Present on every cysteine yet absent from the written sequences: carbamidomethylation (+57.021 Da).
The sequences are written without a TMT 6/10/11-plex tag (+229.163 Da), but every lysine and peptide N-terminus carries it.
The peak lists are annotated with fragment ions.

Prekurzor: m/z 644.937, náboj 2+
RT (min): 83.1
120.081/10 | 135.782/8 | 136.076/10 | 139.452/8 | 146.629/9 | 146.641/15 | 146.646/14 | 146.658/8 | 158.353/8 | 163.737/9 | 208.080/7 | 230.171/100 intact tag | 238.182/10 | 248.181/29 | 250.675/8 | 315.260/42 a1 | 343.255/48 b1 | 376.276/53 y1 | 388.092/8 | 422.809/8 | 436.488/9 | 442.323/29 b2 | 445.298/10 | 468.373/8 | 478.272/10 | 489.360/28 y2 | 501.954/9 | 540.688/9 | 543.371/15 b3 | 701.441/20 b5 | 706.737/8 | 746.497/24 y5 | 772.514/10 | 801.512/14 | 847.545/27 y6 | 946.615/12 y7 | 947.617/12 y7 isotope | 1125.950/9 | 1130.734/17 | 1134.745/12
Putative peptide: LVTTGVLK, confident
Molecular formula: C54[13C]8H111N11[15N]2O15; Theoretical neutral mass: 1287.8532 Da; Bonds covered: 6 of 7; Measured neutral mass: 1287.859 Da; Order taken from the database: T4-G5

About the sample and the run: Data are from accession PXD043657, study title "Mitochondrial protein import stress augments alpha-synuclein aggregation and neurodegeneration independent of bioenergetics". The analysed material came from Mus musculus. Peptides were produced with trypsin as the protease. Instrument used: Orbitrap Fusion Lumos.